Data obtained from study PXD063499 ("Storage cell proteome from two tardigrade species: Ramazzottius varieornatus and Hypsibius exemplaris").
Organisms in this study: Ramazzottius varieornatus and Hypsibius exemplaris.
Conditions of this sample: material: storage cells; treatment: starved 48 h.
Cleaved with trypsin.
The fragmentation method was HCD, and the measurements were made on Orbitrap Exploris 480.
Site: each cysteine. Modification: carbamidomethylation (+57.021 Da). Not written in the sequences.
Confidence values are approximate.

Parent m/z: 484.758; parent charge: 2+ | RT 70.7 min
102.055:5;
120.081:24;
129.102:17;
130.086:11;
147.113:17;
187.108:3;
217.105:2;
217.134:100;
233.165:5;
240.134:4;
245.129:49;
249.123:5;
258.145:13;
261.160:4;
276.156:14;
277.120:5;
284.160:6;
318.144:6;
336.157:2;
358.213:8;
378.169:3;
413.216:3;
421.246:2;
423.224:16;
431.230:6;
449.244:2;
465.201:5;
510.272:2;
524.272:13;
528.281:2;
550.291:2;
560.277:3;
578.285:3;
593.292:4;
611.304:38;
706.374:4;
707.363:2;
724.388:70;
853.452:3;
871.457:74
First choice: PFLSTFEK
P(correct): 99%
Modified residues: none
Elemental formula: C47H69N9O13
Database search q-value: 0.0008
Peak annotations:
mz,ion
147.113,y1
276.156,y2
423.224,y3
524.272,y4
611.304,y5
724.388,y6
871.457,y7
245.129,b2
358.213,b3
129.102,y1-H2O
130.086,y1-NH3
258.145,y2-H2O
593.292,y5-H2O
706.374,y6-H2O
707.363,y6-NH3
853.452,y7-H2O
528.281,b5-H2O
217.134,a2
233.165,int. FL-CO
249.123,int. TF
261.160,int. FL
277.120,int. FE
318.144,int. STF-H2O
336.157,int. STF
378.169,int. TFE
465.201,int. STFE
102.055,imm E
120.081,imm F